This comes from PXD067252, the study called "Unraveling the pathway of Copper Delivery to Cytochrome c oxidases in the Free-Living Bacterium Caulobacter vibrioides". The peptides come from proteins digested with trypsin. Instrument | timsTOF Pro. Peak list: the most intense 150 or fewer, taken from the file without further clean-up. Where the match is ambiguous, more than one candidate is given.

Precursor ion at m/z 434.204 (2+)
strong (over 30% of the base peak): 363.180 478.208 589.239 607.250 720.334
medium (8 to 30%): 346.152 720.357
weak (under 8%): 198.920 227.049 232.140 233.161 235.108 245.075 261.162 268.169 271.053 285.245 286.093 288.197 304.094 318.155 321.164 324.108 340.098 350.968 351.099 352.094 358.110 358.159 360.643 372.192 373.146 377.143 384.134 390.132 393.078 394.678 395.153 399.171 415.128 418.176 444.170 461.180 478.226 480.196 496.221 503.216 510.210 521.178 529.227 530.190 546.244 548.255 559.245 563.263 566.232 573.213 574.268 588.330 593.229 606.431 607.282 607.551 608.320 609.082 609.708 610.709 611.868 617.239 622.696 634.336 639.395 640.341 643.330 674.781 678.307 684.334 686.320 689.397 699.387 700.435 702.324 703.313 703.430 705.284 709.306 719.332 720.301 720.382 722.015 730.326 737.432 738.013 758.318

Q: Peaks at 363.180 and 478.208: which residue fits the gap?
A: It works out to 115.028, which fits aspartate (D) (residue mass 115.027).

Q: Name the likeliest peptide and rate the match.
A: FLEDMGR
ID confidence: near certain

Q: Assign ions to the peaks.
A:
mz,ion
232.140,y2
363.180,y3
478.208,y4
607.250,y5
720.334,y6
261.162,b2
346.152,y3-17
461.180,y4-17
589.239,y5-18
702.324,y6-18
703.313,y6-17
372.192,b3-18
245.075,int ED
304.094,int DMG
358.159,int LED

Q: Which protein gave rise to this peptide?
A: Glutathionylspermidine synthase family (CCNA_02446, A0A0H3CAN6), residues 190 to 196.

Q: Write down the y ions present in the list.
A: y2, y3, y4, y5 and y6.

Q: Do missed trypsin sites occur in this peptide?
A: None were missed.

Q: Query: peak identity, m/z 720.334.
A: The ion y6 gives the peak at m/z 720.334; it corresponds to the last 6 residues (LEDMGR), charge 1+.